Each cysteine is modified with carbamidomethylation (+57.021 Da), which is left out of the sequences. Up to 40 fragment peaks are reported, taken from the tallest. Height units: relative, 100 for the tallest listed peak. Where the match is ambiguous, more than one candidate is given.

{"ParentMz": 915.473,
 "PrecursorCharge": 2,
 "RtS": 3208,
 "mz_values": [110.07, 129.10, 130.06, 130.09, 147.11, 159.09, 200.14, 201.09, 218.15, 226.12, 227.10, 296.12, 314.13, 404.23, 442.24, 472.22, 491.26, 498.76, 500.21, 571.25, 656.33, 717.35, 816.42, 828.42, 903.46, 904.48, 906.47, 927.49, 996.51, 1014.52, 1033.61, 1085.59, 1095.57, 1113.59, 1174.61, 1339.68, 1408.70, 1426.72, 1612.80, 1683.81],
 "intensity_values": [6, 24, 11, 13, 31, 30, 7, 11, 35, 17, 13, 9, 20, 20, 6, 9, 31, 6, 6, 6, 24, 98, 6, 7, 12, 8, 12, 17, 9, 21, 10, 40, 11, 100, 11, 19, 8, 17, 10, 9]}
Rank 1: GVERVDATVSVPESWAK
Match confidence: confident
Alternatives: n/a
Modifications: none | Calculated mass: 1828.9319 Da | Backbone bonds with an ion: 10 of 16 | Order taken from the database: G1-R4, V5-D6, A7-T8, P12-E13
Fragment assignments:
129.10	a2
130.09	y1-NH3
147.11	y1
159.09	Imm-W
200.14	y2-H2O
218.15	y2
227.10	internal PE
296.12	internal PES-H2O
314.13	internal PES
404.23	y3
442.24	b4
491.26	y4
498.76	b10-H2O 2+
500.21	internal PESW
571.25	internal PESWA
656.33	b6
717.35	y6
816.42	y7
828.42	b8
903.46	y8
906.47	p-H2O 2+
927.49	b9
996.51	b10-H2O
1014.52	b10
1085.59	a11
1095.57	b11-H2O
1113.59	b11
1174.61	y11
1339.68	b13
1408.70	b14-H2O
1426.72	b14
1612.80	b15

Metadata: The sample material stems from Homo sapiens. Sample details: material: ejaculated spermatozoa. Digest: trypsin. Fragmentation type: HCD.